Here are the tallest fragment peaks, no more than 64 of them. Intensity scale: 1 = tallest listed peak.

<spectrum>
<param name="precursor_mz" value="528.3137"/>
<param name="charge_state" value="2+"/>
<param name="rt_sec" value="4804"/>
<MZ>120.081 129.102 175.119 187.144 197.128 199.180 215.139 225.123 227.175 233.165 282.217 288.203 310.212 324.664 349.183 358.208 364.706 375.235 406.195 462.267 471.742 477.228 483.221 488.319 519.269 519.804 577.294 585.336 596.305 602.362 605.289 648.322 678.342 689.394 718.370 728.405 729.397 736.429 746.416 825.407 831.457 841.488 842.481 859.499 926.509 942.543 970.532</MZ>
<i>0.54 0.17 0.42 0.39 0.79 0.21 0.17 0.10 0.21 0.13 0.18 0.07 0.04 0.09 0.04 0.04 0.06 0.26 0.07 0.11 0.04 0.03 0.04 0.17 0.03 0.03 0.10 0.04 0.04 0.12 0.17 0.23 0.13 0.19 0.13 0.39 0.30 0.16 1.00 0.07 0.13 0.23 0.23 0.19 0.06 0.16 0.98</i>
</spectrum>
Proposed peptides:
- LT(-h2o)IGSNLSIR [medium, 65%]
- LTIGS(-h2o)NLSIR [very low, 5%]
Same sequence; the site is what is uncertain.
Matched peaks (first sequence):
175.119,y1
197.128,b2
282.217,a3
288.203,y2
310.212,b3
358.208,y3-NH3
364.706,y7-H2O++
375.235,y3
488.319,y4
519.804,parent-NH3++
585.336,y5-NH3
602.362,y5
689.394,y6
728.405,y7-H2O
746.416,y7
841.488,y8-H2O
859.499,y8
942.543,y9

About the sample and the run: This sample is of Homo sapiens origin. Proteolytic enzyme: trypsin. The instrument was Orbitrap Exploris 480, and the fragmentation method was HCD.